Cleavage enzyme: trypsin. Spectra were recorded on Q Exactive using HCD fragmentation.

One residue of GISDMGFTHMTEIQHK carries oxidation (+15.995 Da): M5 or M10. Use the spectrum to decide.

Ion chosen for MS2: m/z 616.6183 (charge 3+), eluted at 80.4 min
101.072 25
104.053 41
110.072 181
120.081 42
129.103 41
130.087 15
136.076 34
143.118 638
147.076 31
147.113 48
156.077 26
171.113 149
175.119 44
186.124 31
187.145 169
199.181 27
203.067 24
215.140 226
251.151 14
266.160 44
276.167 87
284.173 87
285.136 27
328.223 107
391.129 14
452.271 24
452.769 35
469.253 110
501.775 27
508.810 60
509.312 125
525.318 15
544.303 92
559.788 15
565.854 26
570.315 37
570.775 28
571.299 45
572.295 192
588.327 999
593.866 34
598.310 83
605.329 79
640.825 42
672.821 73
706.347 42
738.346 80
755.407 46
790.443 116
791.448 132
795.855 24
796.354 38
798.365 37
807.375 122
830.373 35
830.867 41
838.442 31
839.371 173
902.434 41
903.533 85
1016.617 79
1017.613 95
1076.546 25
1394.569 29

Supporting ion data: y9++ at 570.775, y11++ at 672.821 and y7 at 902.434. Fit: M10, not M5. M10 is the site: GISDMGFTHM[Oxidation]TEIQHK.

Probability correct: 0.99
Marked peaks:
  143.12 a2
  110.07 imm H
  839.37 y14++
  171.11 b2
  807.38 y14-CH4SO++
  284.17 y2
  738.35 y12++
  672.82 y11++
  147.11 y1
  755.41 y6
  266.16 y2-H2O
  706.35 y12-CH4SO++
  120.08 imm F
  640.83 y11-CH4SO++
  902.43 y7
  830.87 y14-NH3++
  129.10 y1-H2O
  104.05 imm M
  796.35 y13++ M+1
  830.37 y14-H2O++
  838.44 y7-CH4SO
  570.78 y9++
  1076.55 y9-CH4SO
  101.07 imm Q
  795.86 y13++
  130.09 y1-NH3
  525.32 y4
  391.13 internal SDMG